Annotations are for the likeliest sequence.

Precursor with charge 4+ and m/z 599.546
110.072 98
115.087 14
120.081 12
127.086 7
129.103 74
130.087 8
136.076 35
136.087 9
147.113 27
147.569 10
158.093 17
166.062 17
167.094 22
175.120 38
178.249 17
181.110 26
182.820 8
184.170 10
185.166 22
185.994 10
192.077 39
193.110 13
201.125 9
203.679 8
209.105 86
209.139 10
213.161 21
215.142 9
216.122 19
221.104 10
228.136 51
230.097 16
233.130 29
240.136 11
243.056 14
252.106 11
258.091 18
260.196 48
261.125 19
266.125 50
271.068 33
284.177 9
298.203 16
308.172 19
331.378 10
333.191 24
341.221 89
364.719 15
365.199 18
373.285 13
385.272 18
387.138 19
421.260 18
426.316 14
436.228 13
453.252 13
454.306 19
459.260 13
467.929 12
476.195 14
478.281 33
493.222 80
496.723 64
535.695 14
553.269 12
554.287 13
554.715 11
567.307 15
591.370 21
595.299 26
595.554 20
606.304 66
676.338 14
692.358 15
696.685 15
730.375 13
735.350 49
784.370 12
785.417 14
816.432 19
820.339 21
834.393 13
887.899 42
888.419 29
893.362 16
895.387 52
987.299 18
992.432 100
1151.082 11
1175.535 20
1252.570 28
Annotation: 175.120 -> y1, 333.191 -> y3, 493.222 -> y4, 606.304 -> y5, 735.350 -> y6, 895.387 -> y7, 992.432 -> y8, 496.723 -> y8^2, 1252.570 -> y10, 834.393 -> y14^2, 266.125 -> b2, 365.199 -> b3, 478.281 -> b4, 591.370 -> b5, 364.719 -> b6^2, 554.287 -> b14^3, 158.093 -> y1-NH3, 476.195 -> y4-NH3, 595.299 -> prec-NH3^4, 387.138 -> int. PC[Carbamidomethyl]E, 110.072 -> imm(H), 136.076 -> imm(Y), 595.554 -> prec-NH3^4 M+1
Best match: [Carbamidomethyl]-AHVLIHTGEKPYPC[Carbamidomethyl]EIC[Carbamidomethyl]GTR 0.35; AHVLIH[Carbamidomethyl]TGEKPYPC[Carbamidomethyl]EIC[Carbamidomethyl]GTR 0.15; AH[Carbamidomethyl]VLIHTGEKPYPC[Carbamidomethyl]EIC[Carbamidomethyl]GTR 0.05
The fragments leave the site open.
Precursor neutral mass: 2394.155 Da

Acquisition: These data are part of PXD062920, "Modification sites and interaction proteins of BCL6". The biological material was derived from Homo sapiens. Experimental condition: material: BCL6 immunocomplex gel band; extract: BCL6 immunoprecipitation, in-gel trypsin digest; treatment: bait: BCL6. Protease: trypsin. For these measurements the instrument was Orbitrap Fusion Lumos and fragmentation was done by HCD.